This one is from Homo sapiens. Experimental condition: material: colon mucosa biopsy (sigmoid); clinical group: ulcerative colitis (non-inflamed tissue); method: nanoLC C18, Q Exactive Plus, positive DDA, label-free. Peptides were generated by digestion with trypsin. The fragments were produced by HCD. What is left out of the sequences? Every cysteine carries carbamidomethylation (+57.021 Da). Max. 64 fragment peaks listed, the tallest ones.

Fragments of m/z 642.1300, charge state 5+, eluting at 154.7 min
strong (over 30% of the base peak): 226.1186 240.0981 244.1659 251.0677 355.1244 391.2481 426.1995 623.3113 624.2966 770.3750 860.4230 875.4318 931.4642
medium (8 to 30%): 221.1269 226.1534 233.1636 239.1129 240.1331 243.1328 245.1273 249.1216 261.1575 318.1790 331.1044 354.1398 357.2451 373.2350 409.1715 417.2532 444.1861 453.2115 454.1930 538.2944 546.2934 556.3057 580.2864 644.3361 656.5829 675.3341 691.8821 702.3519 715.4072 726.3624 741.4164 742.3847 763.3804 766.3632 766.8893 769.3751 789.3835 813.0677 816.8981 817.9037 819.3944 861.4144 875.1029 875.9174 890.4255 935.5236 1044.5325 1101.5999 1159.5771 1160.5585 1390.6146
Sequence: QQDVLGFLEANKIGFEEKDIAANEENRK picked at isotope +1 [0.85]
PTMs: none
Calculated monoisotopic mass: 3204.6051 Da
Backbone bonds with an ion: 11 of 27
Measured neutral mass: 3205.614 Da (M+1 peak)
Fragment matches: 417.2532 [y3], 546.2934 [y4], 675.3341 [y5], 789.3835 [y6], 860.4230 [y7], 931.4642 [y8], 1044.5325 [y9], 1159.5771 [y10], 580.2864 [y10²⁺], 644.3361 [y11²⁺], 875.4318 [y15²⁺], 702.3519 [y18³⁺], 239.1129 [b2-H2O], 240.0981 [b2-NH3], 354.1398 [b3-H2O], 355.1244 [b3-NH3], 453.2115 [b4-H2O], 454.1930 [b4-NH3], 623.3113 [b6-H2O], 624.2966 [b6-NH3], 770.3750 [b7-H2O], 233.1636 [internal FL-CO], 243.1328 [internal LE], 261.1575 [internal FL], 318.1790 [internal LGF]